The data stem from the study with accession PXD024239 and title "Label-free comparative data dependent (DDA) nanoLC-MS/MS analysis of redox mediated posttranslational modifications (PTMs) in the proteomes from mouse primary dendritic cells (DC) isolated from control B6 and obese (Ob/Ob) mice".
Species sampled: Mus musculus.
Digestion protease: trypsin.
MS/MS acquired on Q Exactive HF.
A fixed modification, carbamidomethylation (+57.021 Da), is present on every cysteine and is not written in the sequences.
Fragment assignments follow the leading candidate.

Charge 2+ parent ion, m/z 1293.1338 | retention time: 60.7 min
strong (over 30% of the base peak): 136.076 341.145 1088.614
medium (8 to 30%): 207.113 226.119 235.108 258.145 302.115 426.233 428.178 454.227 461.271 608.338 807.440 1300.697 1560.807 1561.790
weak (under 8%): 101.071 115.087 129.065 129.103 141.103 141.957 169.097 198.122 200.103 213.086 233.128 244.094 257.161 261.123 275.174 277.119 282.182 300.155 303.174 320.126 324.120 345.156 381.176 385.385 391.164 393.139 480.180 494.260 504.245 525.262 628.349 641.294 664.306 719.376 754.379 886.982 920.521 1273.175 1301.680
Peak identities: Imm-Q = 101.071, y1-H2O = 129.103, Imm-Y = 136.076, internal PA-CO = 141.103, internal PA = 169.097, internal PQ-CO = 198.122, internal AQ = 200.103, a2 = 207.113, internal PD = 213.086, internal PQ = 226.119, internal PY-CO = 233.128, b2 = 235.108, internal QD = 244.094, y2-H2O = 257.161, y2-NH3 = 258.145, internal PY = 261.123, y2 = 275.174, internal PAI = 282.182, internal PQD = 341.145, internal PDPA = 381.176, internal SPQD = 428.178, internal PQDL = 454.227, y4 = 461.271, internal PDPAI = 494.260, y5 = 608.338, internal PAIAQF = 628.349, internal PYPDPA = 641.294, y6-NH3 = 719.376, y7 = 807.440, y8 = 920.521, y10 = 1088.614, y12 = 1300.697, y14 = 1560.807
What it could be: {"AYYSSPQDLPYPDPAIAQFSVQK": 0.90}
Modified residues: none; Elemental formula: C120H173N27O37; Calculated mass: 2584.2486 Da; Explained intensity: 78%; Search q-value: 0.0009; Species: Mus musculus; Neutral mass: 2584.253 Da; Termini: one end was not made by the enzyme